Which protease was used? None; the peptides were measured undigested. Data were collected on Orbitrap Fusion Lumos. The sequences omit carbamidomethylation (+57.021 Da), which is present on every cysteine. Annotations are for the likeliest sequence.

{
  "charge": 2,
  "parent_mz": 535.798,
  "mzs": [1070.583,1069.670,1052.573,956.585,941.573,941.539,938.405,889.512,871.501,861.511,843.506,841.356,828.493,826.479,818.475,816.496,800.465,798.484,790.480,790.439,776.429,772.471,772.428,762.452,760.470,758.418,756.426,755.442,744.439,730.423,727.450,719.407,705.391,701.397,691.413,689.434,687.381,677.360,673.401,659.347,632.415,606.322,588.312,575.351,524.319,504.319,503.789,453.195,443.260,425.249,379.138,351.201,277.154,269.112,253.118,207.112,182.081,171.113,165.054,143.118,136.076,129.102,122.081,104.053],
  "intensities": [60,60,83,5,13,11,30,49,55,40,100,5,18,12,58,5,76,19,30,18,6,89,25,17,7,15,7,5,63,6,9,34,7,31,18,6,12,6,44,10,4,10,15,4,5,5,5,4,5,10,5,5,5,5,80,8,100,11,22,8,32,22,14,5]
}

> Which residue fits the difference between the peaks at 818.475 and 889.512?
The distance between the peaks is 71.037, which fits the residue mass of alanine (A), 71.037.

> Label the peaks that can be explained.
y1 = 182.08, y2 = 253.12, y6 = 756.43, y8 = 941.54, b4 = 443.26, b5 = 606.32, b6 = 719.41, b7 = 818.48, b8 = 889.51, b4-H2O = 425.25, b5-H2O = 588.31, b6-H2O = 701.40, b6-H2O 2+ = 351.20, b7-H2O = 800.47, b8-H2O = 871.50, a6 = 691.41, a7 = 790.48, a8 = 861.51, parent = 1070.58, internal-KYIV = 504.32, Y immonium = 136.08

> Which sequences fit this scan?
EGKKYIVAY
Estimated probability: 0.99
Close rivals: none in contention

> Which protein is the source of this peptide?
Pseudouridylate synthase 7 homolog (PUS7, Q96PZ0, Homo sapiens), residues 226 to 234.

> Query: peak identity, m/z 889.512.
m/z 889.512 = b8; the first 8 residues (EGKKYIVA), charge 1+.